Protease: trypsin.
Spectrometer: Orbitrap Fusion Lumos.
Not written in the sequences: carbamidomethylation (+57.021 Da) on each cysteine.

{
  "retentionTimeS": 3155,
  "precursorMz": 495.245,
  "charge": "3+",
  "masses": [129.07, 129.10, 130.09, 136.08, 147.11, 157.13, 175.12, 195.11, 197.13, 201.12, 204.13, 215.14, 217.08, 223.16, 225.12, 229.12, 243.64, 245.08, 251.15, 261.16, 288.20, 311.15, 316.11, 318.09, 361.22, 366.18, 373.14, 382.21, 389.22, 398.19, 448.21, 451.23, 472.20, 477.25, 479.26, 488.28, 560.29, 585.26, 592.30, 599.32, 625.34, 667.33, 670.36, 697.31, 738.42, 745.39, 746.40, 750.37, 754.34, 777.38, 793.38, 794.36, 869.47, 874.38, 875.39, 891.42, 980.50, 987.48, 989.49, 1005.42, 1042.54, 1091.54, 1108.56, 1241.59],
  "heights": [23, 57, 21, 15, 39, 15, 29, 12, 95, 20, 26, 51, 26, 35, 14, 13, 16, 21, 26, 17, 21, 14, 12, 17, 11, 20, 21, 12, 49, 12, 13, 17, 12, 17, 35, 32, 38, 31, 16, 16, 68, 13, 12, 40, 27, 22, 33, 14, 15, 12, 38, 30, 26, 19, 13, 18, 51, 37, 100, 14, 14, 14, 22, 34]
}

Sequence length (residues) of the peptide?
Peptide length = 12 residues.

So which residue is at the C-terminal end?
K (lysine).

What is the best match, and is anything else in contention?
EIDEQMLHVQNK (almost certain, 99%)

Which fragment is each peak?
ion	m/z
y(1)-H2O	129.10
y(1)-NH3	130.09
y(1)	147.11
y(3)++	195.11
a(2)	215.14
b(2)-H2O	225.12
y(2)	261.16
int(DEQ)	373.14
y(3)	389.22
y(4)	488.28
y(5)	625.34
y(6)	738.42
y(7)	869.47
y(8)-NH3	980.50
y(9)-H2O	1108.56
y(10)	1241.59

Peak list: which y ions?
y1, y2, y3, y4, y5, y6, y7 and y10.